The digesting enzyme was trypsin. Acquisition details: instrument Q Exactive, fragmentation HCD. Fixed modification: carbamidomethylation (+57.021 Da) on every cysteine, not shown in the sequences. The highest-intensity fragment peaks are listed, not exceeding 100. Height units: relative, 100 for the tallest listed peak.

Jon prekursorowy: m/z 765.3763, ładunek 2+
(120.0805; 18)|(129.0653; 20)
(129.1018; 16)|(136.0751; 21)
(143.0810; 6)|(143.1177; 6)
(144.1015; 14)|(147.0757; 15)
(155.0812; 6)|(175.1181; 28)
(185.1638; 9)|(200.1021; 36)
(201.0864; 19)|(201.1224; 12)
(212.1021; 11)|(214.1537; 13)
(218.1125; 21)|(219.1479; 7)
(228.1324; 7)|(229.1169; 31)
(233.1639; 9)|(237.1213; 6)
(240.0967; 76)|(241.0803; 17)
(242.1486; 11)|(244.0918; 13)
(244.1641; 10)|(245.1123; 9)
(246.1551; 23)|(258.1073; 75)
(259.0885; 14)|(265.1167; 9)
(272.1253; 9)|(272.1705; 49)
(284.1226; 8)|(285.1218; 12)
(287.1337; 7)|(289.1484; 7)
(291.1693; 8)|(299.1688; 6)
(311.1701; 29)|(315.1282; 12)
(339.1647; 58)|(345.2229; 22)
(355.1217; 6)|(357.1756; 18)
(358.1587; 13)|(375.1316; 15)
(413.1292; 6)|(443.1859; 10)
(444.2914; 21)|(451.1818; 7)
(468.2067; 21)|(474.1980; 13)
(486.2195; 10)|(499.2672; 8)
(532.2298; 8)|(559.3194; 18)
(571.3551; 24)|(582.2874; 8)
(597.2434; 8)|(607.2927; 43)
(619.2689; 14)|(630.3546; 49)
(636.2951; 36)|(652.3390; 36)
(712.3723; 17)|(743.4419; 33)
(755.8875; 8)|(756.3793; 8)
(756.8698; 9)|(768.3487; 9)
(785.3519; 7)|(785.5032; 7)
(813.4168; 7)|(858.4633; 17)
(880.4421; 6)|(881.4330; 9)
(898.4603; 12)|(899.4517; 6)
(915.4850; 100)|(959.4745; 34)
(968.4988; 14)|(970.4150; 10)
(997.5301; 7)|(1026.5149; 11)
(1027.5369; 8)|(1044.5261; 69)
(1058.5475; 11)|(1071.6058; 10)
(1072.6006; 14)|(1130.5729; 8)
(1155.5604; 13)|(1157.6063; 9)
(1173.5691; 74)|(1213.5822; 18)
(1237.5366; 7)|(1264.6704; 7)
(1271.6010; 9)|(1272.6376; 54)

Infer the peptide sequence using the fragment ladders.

With a charge of 2+, the precursor at m/z 765.3763 amounts to 1528.738 Da as a neutral molecule.

y ions read from the C-terminal end; the starting point is water plus a proton (19.018):
y1 175.1181: +156.1003 = R
y2 246.1551: +71.0370 = A
y3 345.2229: +99.0678 = V
y4 444.2914: +99.0685 = V
y5 559.3194: +115.0280 = D
y6 630.3546: +71.0352 = A
y7 743.4419: +113.0873 = L/I
y8 858.4633: +115.0214 = D
y9 915.4850: +57.0217 = G
y10 1044.5261: +129.0411 = E
y11 1173.5691: +129.0430 = E
y12 1272.6376: +99.0685 = V
Going from the last y ion to the whole peptide (MH+): 257.11 = possibly A + W, or E + Q (order not shown)

b ions read from the N-terminal end; the starting point is a proton (1.007):
b2 258.1073: +257.1000 = possibly A + W, or C(+57.02) + P, or E + Q (order not shown)
b3 357.1756: +99.0683 = V
b4 486.2195: +129.0439 = E

Reading, N- to C-terminus: [gap 257.1000]VEEGDLADVVAR (unresolved stretches are given as masses). L = Leu or Ile.

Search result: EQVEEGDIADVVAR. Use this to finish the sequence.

The gap of 257.1000 is EQ, calculated 257.101.
The peptide's calculated mass is 1528.737 Da.

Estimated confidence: 99%
Identified fragments:
175.1181  y1 +R
246.1551  y2 +A
345.2229  y3 +V
444.2914  y4 +V
559.3194  y5 +D
630.3546  y6 +A
743.4419  y7 +I
858.4633  y8 +D
915.4850  y9 +G
1044.5261  y10 +E
1173.5691  y11 +E
1272.6376  y12 +V
258.1073  b2 +EQ
357.1756  b3 +V
486.2195  b4 +E
898.4603  y9-NH3
1026.5149  y10-H2O
1155.5604  y11-H2O
240.0967  b2-H2O
241.0803  b2-NH3
339.1647  b3-H2O
468.2067  b4-H2O
597.2434  b5-H2O
201.1224  int(VE-CO)
228.1324  int(QV)
229.1169  int(VE)
358.1587  int(VEE)